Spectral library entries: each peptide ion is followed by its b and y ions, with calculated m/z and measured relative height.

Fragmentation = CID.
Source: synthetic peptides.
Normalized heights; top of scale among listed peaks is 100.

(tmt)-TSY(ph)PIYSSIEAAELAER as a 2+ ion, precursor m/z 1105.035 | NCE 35
331.218 8 b1
375.199 8 y3
418.250 11 b2
488.283 30 y4
501.267 1 y9 2+
544.783 4 y10 2+
588.299 4 y11 2+
617.325 26 y5
661.280 12 b3
688.362 19 y6
726.372 2 y13 2+
758.332 2 b4
759.400 80 y7
774.899 6 y14 2+
871.416 23 b5
888.442 38 y8
896.414 8 y15 2+
939.930 23 y16 2+
1001.526 19 y9
1034.480 35 b6
1088.558 46 y10
1121.512 8 b7
1175.590 59 y11
1208.544 4 b8
1321.628 5 b9
1338.654 42 y12
1450.670 25 b10
1451.738 15 y13
1521.708 9 b11
1548.790 100 y14
1592.745 10 b12
1721.787 10 b13
1791.820 8 y15
1834.871 11 b14
1878.852 13 y16
1905.908 3 b15

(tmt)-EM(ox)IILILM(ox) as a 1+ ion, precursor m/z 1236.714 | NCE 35
359.213 1 b1
506.248 4 b2
619.332 9 b3
732.416 25 b4
845.500 51 b5
958.584 100 b6
1071.669 72 b7

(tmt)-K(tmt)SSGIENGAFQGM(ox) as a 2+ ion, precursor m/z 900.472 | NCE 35
351.133 2 y3
498.202 3 y4
530.824 6 b6 2+
587.428 8 b1
616.356 11 b8 2+
626.260 2 y6
651.875 29 b9 2+
674.460 2 b2
725.409 36 b10 2+
740.303 3 y7
761.492 3 b3
789.438 100 b11 2+
818.514 47 b4
869.346 90 y8
931.598 9 b5
1060.640 14 b6
1174.683 8 b7
1213.515 1 y12
1231.705 3 b8
1302.742 13 b9
1449.810 9 b10

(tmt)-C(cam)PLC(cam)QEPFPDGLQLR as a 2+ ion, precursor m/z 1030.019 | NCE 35
390.201 22 b1
399.727 1 y7 2+
416.262 2 y3
473.261 4 y8 2+
487.254 3 b2
529.346 2 y4
586.367 100 y5
600.338 12 b3
701.394 5 y6
760.368 9 b4
786.896 1 y13 2+
798.447 22 y7
835.422 8 y14 2+
888.427 17 b5
945.515 4 y8
1017.469 28 b6
1042.568 51 y9
1114.522 2 b7
1171.611 8 y10
1261.591 25 b8
1299.669 5 y11
1358.643 5 b9
1459.700 9 y12
1473.670 83 b10
1530.692 2 b11
1643.776 4 b12
1669.837 51 y14
1771.834 2 b13
1884.919 6 b14

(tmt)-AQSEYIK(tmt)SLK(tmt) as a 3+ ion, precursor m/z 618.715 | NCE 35
301.207 25 b1
376.276 81 y1
429.266 25 b2
467.328 62 y4 2+
489.360 25 y2
516.298 19 b3
523.871 44 y5 2+
576.392 81 y3
605.402 75 y6 2+
639.877 100 b7 2+
645.341 50 b4
669.924 25 y7 2+
683.393 56 b8 2+
713.440 56 y8 2+
739.935 75 b9 2+
777.469 88 y9 2+
808.404 38 b5
921.488 25 b6
933.650 19 y4

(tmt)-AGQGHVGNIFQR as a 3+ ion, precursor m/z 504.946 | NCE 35
175.119 1 y1
303.178 1 y2
340.688 100 b5 2+
358.229 2 b2
367.701 1 y6 2+
390.222 24 b6 2+
417.235 2 y7 2+
418.732 12 b7 2+
450.246 11 y3
475.754 8 b8 2+
486.287 15 b3
514.275 1 y9 2+
532.296 9 b9 2+
543.309 37 b4
563.330 6 y4
605.830 5 b10 2+
606.815 2 y11 2+
669.859 6 b11 2+
677.373 11 y5
680.368 16 b5
734.394 76 y6
833.463 31 y7